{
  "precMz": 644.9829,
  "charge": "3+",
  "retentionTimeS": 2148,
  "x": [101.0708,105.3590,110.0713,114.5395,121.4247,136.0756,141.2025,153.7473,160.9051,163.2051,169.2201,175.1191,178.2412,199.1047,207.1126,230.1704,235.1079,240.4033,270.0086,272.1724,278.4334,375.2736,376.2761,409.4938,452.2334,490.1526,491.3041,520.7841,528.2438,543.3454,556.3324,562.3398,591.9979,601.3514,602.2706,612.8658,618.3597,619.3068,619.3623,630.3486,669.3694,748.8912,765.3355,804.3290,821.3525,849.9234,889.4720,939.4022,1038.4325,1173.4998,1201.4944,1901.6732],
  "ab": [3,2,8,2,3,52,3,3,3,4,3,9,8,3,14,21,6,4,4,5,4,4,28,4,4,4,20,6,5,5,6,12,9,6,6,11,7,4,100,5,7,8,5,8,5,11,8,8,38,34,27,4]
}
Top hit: AYSDMREANYIGADK(tmt) (0.99)
Modifications: a TMT 6/10/11-plex tag on K15; Formula: C80[13C]4H130N21[15N]O28S; Monoisotopic mass: 1931.9250 Da; Precursor error: +1.0 ppm; Intensity explained: 66%; Cleavages seen: 8 of 14; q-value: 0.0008; Order not fixed by the main ion series: A1-Y2, S3-D4, M5-N9
Marked peaks:
376.2761: y1 +K(tmt)
491.3041: y2 +D
562.3398: y3 +A
619.3623: y4 +G
748.8912: y11(2+)
849.9234: y13(2+) +SD
235.1079: b2 +AY
1038.4325: b9
1201.4944: b10 +Y
601.3514: y4-H2O
207.1126: a2
1173.4998: a10
136.0756: Imm-Y
230.1704: cleaved tag

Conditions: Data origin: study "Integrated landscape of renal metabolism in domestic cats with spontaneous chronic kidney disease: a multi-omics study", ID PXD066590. Sample: Felis catus. Conditions of this sample: material: kidney medulla. Protein digestion was performed with trypsin. Which instrument? Orbitrap Fusion Lumos.